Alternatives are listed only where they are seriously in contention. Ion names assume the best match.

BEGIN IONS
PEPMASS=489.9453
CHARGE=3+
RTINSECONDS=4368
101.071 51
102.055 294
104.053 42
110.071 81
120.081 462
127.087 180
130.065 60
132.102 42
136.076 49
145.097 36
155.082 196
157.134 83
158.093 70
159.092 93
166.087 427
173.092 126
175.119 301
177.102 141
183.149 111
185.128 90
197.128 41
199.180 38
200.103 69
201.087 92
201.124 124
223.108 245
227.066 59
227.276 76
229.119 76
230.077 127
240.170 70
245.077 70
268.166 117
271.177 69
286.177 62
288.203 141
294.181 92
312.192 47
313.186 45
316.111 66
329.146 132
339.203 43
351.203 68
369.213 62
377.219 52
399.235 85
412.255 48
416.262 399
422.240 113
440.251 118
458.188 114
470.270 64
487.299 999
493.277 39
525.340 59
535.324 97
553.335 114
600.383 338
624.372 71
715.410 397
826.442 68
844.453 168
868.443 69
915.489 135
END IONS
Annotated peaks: 175.12 = y1+ +R, 288.20 = y2+ +L, 416.26 = y3+ +Q, 487.30 = y4+ +A, 600.38 = y5+ +L, 715.41 = y6+ +D, 844.45 = y7+ +E, 915.49 = y8+ +A, 155.08 = b2+ +GP, 268.17 = b3+ +I, 369.21 = b4+ +T, 440.25 = b5+ +A, 553.34 = b6+ +L, 624.37 = b7+ +A, 868.44 = b9+ +ED, 158.09 = y1-NH3+, 271.18 = y2-NH3+, 399.24 = y3-NH3+, 470.27 = y4-NH3+, 826.44 = y7-H2O+, 351.20 = b4-H2O+, 422.24 = b5-H2O+, 535.32 = b6-H2O+, 127.09 = a2+, 240.17 = a3+, 412.26 = a5+, 525.34 = a6+, 145.10 = internal-TA-CO, 157.13 = internal-AL-CO, 173.09 = internal-TA, 185.13 = internal-AL, 200.10 = internal-AQ, 201.09 = internal-AE, 201.12 = internal-DL-CO, 227.07 = internal-ED-H2O, 229.12 = internal-DL, 245.08 = internal-ED, 286.18 = internal-ITA, 294.18 = internal-PIT-H2O, 312.19 = internal-PIT, 313.19 = internal-LAQ, 101.07 = immonium Q, 102.06 = immonium E
First choice: GPITALAEDLAQLR
How sure: near certain
Modified residues: none | Formula: C64H110N18O21 | Calculated mass: 1466.8093 Da | Mass error: +3.3 ppm | Matched intensity: 71% | Bonds covered: 12 of 13 | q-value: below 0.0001 | Neutral mass: 1466.814 Da

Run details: The protease used was trypsin. Frag. method: HCD.